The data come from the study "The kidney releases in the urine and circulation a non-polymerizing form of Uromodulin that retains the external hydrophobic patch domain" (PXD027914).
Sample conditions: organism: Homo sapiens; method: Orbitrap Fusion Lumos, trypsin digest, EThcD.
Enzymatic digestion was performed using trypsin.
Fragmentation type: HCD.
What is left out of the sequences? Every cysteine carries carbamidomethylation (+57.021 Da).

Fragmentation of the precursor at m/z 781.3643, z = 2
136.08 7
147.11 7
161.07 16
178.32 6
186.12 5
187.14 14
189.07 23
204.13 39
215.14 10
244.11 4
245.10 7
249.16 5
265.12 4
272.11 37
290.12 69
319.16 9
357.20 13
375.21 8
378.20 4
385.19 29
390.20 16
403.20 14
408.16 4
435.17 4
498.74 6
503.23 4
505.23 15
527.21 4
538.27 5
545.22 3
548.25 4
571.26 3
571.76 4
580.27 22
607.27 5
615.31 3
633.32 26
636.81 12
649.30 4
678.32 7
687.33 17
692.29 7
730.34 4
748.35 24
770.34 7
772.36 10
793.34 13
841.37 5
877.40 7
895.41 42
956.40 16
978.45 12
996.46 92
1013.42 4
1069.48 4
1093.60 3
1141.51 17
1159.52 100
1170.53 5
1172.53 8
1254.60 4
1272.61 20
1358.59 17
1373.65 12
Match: GMTLYTFDKDADGK
Confidence in the match: confident
Chemical formula: C68H104N16O24S
Error: +0.7 ppm
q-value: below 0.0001
Residues whose order the peaks leave open: G1-M2
Fragment annotation: 147.11 = y1+, 204.13 = y2+, 319.16 = y3+, 390.20 = y4+, 505.23 = y5+, 633.32 = y6+, 748.35 = y7+, 895.41 = y8+, 996.46 = y9+, 498.74 = y9++, 1159.52 = y10+, 580.27 = y10++, 1272.61 = y11+, 636.81 = y11++, 1373.65 = y12+, 687.33 = y12++, 189.07 = b2+, 290.12 = b3+, 403.20 = b4+, 1172.53 = b10+, 1358.59 = b12+, 186.12 = y2-H2O+, 615.31 = y6-H2O+, 730.34 = y7-H2O+, 877.40 = y8-H2O+, 978.45 = y9-H2O+, 1141.51 = y10-H2O+, 571.26 = y10-H2O++, 1254.60 = y11-H2O+, 678.32 = y12-H2O++, 272.11 = b3-H2O+, 385.19 = b4-H2O+, 548.25 = b5-H2O+, 649.30 = b6-H2O+, 161.07 = a2+, 375.21 = a4+, 772.36 = parent-H2O++, 187.14 = internal-TL-CO, 215.14 = internal-TL, 265.12 = internal-YT, 378.20 = internal-TLY, 527.21 = internal-YTFD, 136.08 = imm Y, 571.76 = y10-H2O++ isotope